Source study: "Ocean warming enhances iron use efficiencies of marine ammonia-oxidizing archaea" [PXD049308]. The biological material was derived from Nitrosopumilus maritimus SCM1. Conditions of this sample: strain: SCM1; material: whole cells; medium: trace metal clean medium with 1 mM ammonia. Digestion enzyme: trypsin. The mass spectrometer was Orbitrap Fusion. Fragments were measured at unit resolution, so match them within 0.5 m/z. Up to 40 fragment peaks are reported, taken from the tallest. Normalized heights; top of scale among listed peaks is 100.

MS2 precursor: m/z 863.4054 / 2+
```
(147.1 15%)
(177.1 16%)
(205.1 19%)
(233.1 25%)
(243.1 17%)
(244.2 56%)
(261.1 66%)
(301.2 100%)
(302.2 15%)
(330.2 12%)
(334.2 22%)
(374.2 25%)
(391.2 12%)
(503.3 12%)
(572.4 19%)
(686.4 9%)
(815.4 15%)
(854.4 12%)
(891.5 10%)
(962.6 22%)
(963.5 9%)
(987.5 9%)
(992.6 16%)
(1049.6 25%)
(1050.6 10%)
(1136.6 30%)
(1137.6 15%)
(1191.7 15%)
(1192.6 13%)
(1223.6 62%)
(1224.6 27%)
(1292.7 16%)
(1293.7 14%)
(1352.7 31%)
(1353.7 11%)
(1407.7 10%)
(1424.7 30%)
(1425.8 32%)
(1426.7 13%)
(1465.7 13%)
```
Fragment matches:
261.1 → b2
1223.6 → y12
244.2 → y2
1352.7 → y13
1136.6 → y11
1224.6 → y12 M+1
233.1 → a2
1049.6 → y10
374.2 → b3
962.6 → y9
572.4 → y6
243.1 → b2-18
815.4 → y8
147.1 → y1
1137.6 → y11 M+1
1465.7 → y14
854.4 → p-18^2
503.3 → b4
1353.7 → y13 M+1
1050.6 → y10 M+1
686.4 → y7
963.5 → y9 M+1
Call: MELESSSFENGGTIPK 99%
Elemental formula: C73H116N18O28S
Bonds covered: 11 of 15
Protein match: PEBP family protein (Nmar_0074, A9A113)
Neutral mass: 1724.796 Da
Stretches of unproven order: M1-E2, G11-I14